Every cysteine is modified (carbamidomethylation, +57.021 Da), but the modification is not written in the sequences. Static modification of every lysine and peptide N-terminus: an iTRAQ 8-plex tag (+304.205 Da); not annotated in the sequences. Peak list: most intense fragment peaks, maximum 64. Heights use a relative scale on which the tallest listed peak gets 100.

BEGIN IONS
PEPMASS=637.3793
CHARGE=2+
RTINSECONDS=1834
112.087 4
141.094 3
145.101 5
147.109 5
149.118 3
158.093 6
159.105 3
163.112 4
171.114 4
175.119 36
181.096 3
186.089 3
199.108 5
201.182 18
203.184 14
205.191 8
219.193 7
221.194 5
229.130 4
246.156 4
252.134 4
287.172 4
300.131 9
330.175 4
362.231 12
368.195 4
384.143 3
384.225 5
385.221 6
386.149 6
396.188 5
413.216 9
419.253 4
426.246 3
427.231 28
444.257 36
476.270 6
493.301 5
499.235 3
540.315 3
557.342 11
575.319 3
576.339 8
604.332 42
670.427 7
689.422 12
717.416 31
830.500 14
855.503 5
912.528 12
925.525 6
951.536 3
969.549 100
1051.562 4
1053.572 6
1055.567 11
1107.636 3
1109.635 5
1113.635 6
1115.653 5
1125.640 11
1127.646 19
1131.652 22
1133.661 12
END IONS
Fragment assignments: 175.12 y1, 246.16 y2, 444.26 y4, 557.34 y5, 670.43 y6, 855.50 y8, 912.53 y9, 362.23 b1, 419.25 b2, 476.27 b3, 604.33 b4, 717.42 b5, 830.50 b6, 158.09 y1-NH3, 229.13 y2-NH3, 330.18 y3-NH3, 426.25 y4-H2O, 427.23 y4-NH3, 540.32 y5-NH3, 576.34 a4, 689.42 a5, 171.11 internal PT-CO, 181.10 internal PT-H2O, 186.09 internal GQ, 199.11 internal PT, 112.09 imm. R-NH3
Plausible peptides:
1) GGGQIIPTAR, probability 0.99
Error: -1.3 ppm
Intensity explained: 47%
Cleavages seen: 8 of 9
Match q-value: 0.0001
Precursor neutral mass: 1272.744 Da
Residues whose order the peaks leave open: P7-T8

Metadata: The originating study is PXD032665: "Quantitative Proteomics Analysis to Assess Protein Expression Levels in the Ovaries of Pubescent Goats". Species of origin: Capra hircus. Sample conditions: strain: Anhui white goat; material: ovary; itraq mix: prepubertal and pubertal ovaries. Protein digestion was performed with trypsin. The mass spectrometer used for acquisition was Q Exactive HF.